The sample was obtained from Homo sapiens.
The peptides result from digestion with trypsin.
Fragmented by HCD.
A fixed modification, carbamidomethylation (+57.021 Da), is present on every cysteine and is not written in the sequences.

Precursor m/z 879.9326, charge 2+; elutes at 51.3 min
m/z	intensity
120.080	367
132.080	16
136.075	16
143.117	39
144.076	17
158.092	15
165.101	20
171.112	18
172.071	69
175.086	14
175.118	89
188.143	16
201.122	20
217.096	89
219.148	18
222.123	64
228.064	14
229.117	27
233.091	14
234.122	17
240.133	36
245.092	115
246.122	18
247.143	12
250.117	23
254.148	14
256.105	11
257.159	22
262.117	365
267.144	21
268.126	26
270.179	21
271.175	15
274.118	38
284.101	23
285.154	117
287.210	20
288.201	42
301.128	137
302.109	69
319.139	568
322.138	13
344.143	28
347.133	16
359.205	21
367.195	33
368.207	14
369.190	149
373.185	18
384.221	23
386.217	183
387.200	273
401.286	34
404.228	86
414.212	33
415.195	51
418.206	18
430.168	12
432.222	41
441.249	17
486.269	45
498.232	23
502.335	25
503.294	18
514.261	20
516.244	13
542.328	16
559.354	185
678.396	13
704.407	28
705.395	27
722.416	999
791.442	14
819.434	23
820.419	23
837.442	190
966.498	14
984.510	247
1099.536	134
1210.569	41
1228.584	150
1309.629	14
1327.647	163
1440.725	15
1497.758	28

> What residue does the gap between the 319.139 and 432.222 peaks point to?
Subtraction gives 113.083, which matches the residue mass of leucine or isoleucine (L/I) (113.084).

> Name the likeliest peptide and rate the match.
FNGIVEDFN[+0.9840]YGTLLR
ID confidence: 0.99

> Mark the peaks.
y1 (175.118), y2 (288.201), y3 (401.286), y4 (502.335), y5 (559.354), y6 (722.416), y7 (837.442), y8 (984.510), y9 (1099.536), y10 (1228.584), y11 (1327.647), y12 (1440.725), y13 (1497.758), b2 (262.117), b3 (319.139), b4 (432.222), y1-NH3 (158.092), y2-NH3 (271.175), y5-NH3 (542.328), y6-H2O (704.407), y6-NH3 (705.395), y7-H2O (819.434), y7-NH3 (820.419), y8-H2O (966.498), y10-H2O (1210.569), y11-H2O (1309.629), b2-NH3 (245.092), b3-H2O (301.128), b3-NH3 (302.109), b4-H2O (414.212), b4-NH3 (415.195), b5-NH3 (514.261), a2 (234.122), a4 (404.228), internal GI-CO (143.117), internal NG-CO (144.076), internal GI (171.112), internal NG (172.071), internal VE-CO (201.122), internal VE (229.117), internal GIV (270.179), internal NGI (285.154), internal YGT (322.138), internal VED (344.143), internal NGIV (384.221), F immonium (120.080), Y immonium (136.075)

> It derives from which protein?
Protein PBDC1 (PBDC1, Q9BVG4), residues 108 to 122.

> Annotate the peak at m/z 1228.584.
The ion y10 gives the peak at m/z 1228.584; it corresponds to the last 10 residues (EDFNYGTLLR), charge 1+.

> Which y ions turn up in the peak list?
y1, y2, y3, y4, y5, y6, y7, y8, y9, y10, y11, y12 and y13.